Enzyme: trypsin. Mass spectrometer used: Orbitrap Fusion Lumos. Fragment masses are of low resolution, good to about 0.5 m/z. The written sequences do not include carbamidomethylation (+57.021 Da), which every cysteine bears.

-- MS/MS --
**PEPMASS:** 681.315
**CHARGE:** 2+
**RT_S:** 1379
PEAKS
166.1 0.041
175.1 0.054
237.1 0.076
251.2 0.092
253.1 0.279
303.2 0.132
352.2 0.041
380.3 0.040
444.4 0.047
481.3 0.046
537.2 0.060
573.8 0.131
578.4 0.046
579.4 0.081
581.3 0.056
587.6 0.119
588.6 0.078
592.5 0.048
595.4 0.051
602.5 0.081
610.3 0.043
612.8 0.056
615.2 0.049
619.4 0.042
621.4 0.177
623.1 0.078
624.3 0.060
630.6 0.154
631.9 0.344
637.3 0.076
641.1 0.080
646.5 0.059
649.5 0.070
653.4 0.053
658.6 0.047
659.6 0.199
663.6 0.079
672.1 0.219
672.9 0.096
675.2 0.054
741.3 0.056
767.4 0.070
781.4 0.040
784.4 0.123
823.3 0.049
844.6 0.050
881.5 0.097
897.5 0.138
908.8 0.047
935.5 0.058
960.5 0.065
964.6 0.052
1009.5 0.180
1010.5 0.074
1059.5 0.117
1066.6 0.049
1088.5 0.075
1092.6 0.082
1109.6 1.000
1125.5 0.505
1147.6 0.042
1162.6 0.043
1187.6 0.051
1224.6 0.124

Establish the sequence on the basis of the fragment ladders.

The precursor's neutral mass is 1360.615 Da, given m/z 681.315 and charge 2+.

y ladder, read from the C-terminal end, beginning with water plus a proton (19.018):
y1 175.1: +156.1 = R
y(n) 621.4: +446.3 = an open gap
y(n) 784.4: +163.0 = Y
y(n) 897.5: +113.1 = L/I
y(n) 1109.6: +212.1 = tentatively D + P, or L/I + V, order unknown
y(n) 1224.6: +115.0 = D
Going from the last y ion to the whole peptide (MH+): 137.0 = H

b series (read from the N-terminus; start 1.007, a proton):
b2 253.1: +252.1 = tentatively D + H, order unknown
b(n) 578.4: +325.3 = an open gap
b(n) 741.3: +162.9 = Y
b(n) 935.5: +194.2 = tentatively G + H, or P + P, order unknown
b(n) 1187.6: +252.1 = tentatively D + H, order unknown
The last b ion falls 156.0 short of MH+ minus water, which corresponds to R

Putting the steps together: HD<gap 212.1>LY<gap 194.2><gap 252.1>R. This is not a full sequence. L is written for L/I.

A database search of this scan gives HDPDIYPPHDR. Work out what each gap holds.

212.1: PD, 212.080 by calculation
194.2: PP, 194.106 by calculation
252.1: HD, 252.086 by calculation
The whole peptide comes to 1360.616 Da, against 1360.615 measured.

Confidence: 0.99
Labelled peaks: 1109.6: y9; 253.1: b2; 672.1: p-H2O 2+; 621.4: y5; 897.5: y7; 1224.6: y10; 784.4: y6; 1092.6: y9-NH3; 767.4: y6-NH3; 935.5: b8; 741.3: b6; 612.8: y10 2+; 175.1: y1; 1187.6: b10; 578.4: b5